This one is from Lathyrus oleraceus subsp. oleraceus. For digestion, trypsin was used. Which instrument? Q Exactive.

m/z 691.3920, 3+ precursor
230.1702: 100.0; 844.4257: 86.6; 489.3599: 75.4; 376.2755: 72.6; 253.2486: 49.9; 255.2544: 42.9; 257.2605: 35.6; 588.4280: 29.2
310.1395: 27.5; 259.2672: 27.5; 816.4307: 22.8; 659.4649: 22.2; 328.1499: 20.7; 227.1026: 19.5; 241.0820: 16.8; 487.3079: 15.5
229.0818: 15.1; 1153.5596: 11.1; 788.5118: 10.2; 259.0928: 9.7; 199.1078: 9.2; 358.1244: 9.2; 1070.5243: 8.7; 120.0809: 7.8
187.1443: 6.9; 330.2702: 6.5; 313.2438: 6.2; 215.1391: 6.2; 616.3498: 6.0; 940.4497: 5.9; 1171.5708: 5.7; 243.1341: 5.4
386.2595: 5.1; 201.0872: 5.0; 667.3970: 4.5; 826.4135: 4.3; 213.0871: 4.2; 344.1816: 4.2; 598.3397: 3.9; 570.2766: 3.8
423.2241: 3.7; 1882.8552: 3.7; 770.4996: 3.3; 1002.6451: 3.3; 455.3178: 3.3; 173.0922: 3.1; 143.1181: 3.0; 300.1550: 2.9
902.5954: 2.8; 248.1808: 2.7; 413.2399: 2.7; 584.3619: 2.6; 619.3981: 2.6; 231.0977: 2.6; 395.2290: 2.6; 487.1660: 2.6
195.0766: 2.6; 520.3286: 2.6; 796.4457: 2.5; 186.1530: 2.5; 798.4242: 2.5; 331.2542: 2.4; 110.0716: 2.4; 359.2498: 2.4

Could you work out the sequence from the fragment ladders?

The precursor ion at m/z 691.3920 carries charge 3+, so its neutral mass is 2071.154 Da.

From a start of water plus a proton (19.018), the y ions read from the C-terminal end:
y1 376.2755: +357.2577 = K(+229.16)
y2 489.3599: +113.0844 = L/I
y3 588.4280: +99.0681 = V
y4 659.4649: +71.0369 = A
y5 788.5118: +129.0469 = E
y7 1002.6451: +214.1333 = a gap that may be L/I + T (this step gives no order)
Remainder from the last y ion to MH+: 1069.52 = a gap that this step does not resolve

Start at 1.007 (a proton) and follow the b series from the N-terminus:
b2 229.0818: +228.0745 = a gap that may be M + P, or N + N (this step gives no order)
b3 358.1244: +129.0426 = E
b4 487.1660: +129.0416 = E
b5 844.4257: +357.2597 = K(+229.16)
b7 1070.5243: +226.0986 = a gap that may be E + P (this step gives no order)
b8 1171.5708: +101.0465 = T

Given the precursor mass, the b ion at 1171.5708 and the y ion at 788.5118 break bonds that are 113.09 apart: L/I

So far the sequence reads [228.0745 Da]EEK[+229.1629][226.0986 Da]TLEAVLK[+229.1629], with masses in place of the unread parts. L stands for leucine or isoleucine, which have the same mass.

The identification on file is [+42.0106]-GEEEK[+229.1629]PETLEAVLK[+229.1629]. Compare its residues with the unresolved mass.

228.0745: [+42.0106]-GE, 228.075 by calculation
226.0986: PE, 226.095 by calculation
Its calculated mass is 2071.145 Da, and the precursor gives 2071.154.

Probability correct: 0.99
Peak annotations:
| m/z | ion |
|---|---|
| 187.14 | internal TL-CO |
| 199.11 | internal PE-CO |
| 201.09 | a2 |
| 213.09 | internal ET-H2O |
| 215.14 | internal TL |
| 227.10 | internal PE |
| 229.08 | b2 |
| 230.17 | tag ion |
| 231.10 | internal ET |
| 241.08 | internal EE-H2O |
| 243.13 | internal LE |
| 259.09 | internal EE |
| 300.16 | internal EAV |
| 310.14 | internal PET-H2O |
| 328.15 | internal PET |
| 344.18 | internal ETL |
| 358.12 | b3 |
| 359.25 | y1-NH3 |
| 376.28 | y1 |
| 413.24 | internal LEAV |
| 455.32 | internal K[+229.1629]P |
| 487.17 | b4 |
| 487.31 | internal EK[+229.1629] |
| 489.36 | y2 |
| 570.28 | internal PETLE |
| 584.36 | internal EK[+229.1629]P |
| 588.43 | y3 |
| 598.34 | internal EEK[+229.1629]-H2O |
| 616.35 | internal EEK[+229.1629] |
| 659.46 | y4 |
| 770.50 | y5-H2O |
| 788.51 | y5 |
| 816.43 | a5 |
| 826.41 | b5-H2O |
| 844.43 | b5 |
| 1002.65 | y7 |
| 1070.52 | b7 |
| 1153.56 | b8-H2O |
| 1171.57 | b8 |